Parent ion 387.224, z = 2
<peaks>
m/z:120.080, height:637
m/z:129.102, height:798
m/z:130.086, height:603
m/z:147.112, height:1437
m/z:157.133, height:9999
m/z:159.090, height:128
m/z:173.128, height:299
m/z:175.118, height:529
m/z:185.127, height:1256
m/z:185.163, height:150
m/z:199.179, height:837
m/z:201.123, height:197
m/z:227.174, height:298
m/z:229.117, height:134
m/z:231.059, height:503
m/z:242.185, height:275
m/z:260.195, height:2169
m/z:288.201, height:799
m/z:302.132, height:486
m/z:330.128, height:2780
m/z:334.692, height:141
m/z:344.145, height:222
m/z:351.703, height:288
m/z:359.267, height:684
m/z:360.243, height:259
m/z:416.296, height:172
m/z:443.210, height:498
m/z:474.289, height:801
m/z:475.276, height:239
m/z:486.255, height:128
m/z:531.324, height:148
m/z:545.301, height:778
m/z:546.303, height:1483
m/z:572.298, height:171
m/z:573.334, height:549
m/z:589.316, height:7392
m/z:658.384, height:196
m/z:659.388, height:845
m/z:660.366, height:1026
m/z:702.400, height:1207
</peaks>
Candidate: AIDDVLK (secure, 99%)
Modifications: none
Formula: C34H60N8O12
Calculated mass: 772.4331 Da
Explained intensity: 75%
Backbone bonds with an ion: 6 of 6
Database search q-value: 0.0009
From protein: RNA-directed RNA polymerase (ego-1, G5EBQ3)
Neutral mass: 772.433 Da
Order not fixed by the main ion series: none
Annotation:
y1	147.112
y2	260.195
y3	359.267
y4	474.289
y5	589.316
y6	702.400
y6++	351.703
b2	185.127
y1-H2O	129.102
y1-NH3	130.086
y2-H2O	242.185
a2	157.133
ID-CO internal	201.123
ID internal	229.117
DD internal	231.059
DDV internal	330.128
IDD internal	344.145
IDDV internal	443.210

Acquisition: The biological material was derived from Caenorhabditis elegans. Sample conditions: material: embryos; treatment: heat stress (26 °C); extract: GFP-Trap immunoprecipitation. Peptides were generated by digestion with trypsin. Fragmentation: HCD; instrument: Orbitrap Exploris 480.